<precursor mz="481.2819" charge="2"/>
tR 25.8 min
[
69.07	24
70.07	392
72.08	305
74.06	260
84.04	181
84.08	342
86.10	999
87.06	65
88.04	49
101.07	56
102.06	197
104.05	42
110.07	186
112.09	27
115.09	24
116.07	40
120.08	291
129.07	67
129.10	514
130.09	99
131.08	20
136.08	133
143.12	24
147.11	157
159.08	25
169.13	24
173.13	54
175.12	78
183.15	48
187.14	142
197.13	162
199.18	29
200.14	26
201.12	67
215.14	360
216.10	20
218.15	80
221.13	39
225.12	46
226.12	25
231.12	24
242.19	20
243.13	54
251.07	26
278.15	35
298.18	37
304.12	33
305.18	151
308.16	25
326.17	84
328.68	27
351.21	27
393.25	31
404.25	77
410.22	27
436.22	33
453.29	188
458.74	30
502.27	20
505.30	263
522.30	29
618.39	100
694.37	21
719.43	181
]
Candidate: EITLTVSAK
ID confidence: secure, 99%
Mods: none | Calculated monoisotopic mass: 960.5492 Da | Intensity explained: 64% | Backbone bonds with an ion: 7 of 8 | Observed mass: 960.549 Da | Order taken from the database: E1-I2
Peak labels:
imm(V) 72.08
imm(T) 74.06
imm(E-H2O) 84.04
imm(K-NH3) 84.08
imm(L/I) 86.10
a1 102.06
y1-H2O 129.10
y1-NH3 130.09
internal-SA-CO 131.08
y1 147.11
internal-SA 159.08
y2-H2O 200.14
y2-NH3 201.12
a2 215.14
y2 218.15
b2-H2O 225.12
b2 243.13
y3 305.18
b3-H2O 326.17
y7-H2O^2+ 351.21
y4 404.25
y5 505.30
y6 618.39
y7 719.43

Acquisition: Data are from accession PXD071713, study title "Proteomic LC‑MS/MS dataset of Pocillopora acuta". Sample: Pocillopora acuta. The protease used was trypsin. MS/MS on Q Exactive HF, fragmentation by HCD.